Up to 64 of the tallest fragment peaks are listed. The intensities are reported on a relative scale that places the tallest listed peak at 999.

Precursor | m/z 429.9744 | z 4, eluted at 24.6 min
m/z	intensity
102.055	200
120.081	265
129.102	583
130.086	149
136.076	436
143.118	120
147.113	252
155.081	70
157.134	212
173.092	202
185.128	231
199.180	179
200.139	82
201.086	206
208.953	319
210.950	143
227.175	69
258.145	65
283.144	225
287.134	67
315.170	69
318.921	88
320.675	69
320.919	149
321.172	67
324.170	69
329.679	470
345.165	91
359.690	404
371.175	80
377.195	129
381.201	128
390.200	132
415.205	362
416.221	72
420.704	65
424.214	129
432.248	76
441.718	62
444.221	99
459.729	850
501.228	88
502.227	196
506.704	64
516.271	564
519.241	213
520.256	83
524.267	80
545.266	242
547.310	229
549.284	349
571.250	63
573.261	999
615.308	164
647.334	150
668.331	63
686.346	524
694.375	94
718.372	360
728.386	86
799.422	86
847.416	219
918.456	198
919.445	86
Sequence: ASREEILAQ[Deamidated]AKENEK 99%
Mods: deamidation on Q9 | Monoisotopic mass: 1715.8690 Da | Explained intensity: 71% | Taxon: Homo sapiens | Neutral mass: 1715.868 Da | Residues whose order the peaks leave open: S2-E4, N13-E14
Marked peaks: 147.113 -> y1, 390.200 -> y3, 519.241 -> y4, 647.334 -> y5, 324.170 -> y5(2+), 718.372 -> y6, 359.690 -> y6(2+), 847.416 -> y7, 424.214 -> y7(2+), 283.144 -> y7(3+), 918.456 -> y8, 459.729 -> y8(2+), 516.271 -> y9(2+), 549.284 -> y14(3+), 444.221 -> b4, 573.261 -> b5, 287.134 -> b5(2+), 686.346 -> b6, 799.422 -> b7, 524.267 -> b14(3+), 129.102 -> y1-18, 130.086 -> y1-17, 258.145 -> y2-18, 501.228 -> y4-18, 315.170 -> y5-18(2+), 415.205 -> y7-18(2+), 668.331 -> b6-18, 545.266 -> a5, 157.134 -> int. LA-28, 173.092 -> int. AQ[Deamidated]-28, 185.128 -> int. LA, 199.180 -> int. IL-28, 200.139 -> int. AK, 201.086 -> int. AQ[Deamidated], 227.175 -> int. IL, 502.227 -> int. SREE, 102.055 -> immonium E

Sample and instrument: The material is from Homo sapiens. The sample: strain: HUVEC; material: endothelial cell lysate immunoprecipitate; genotype: p130Cas 15F mutant overexpression; treatment: VEGF; time: 60 min; extract: p130Cas IP; method: nanoLC-MS/MS Q Exactive, label-free DDA. The digestion used trypsin. Fragmentation was carried out by HCD.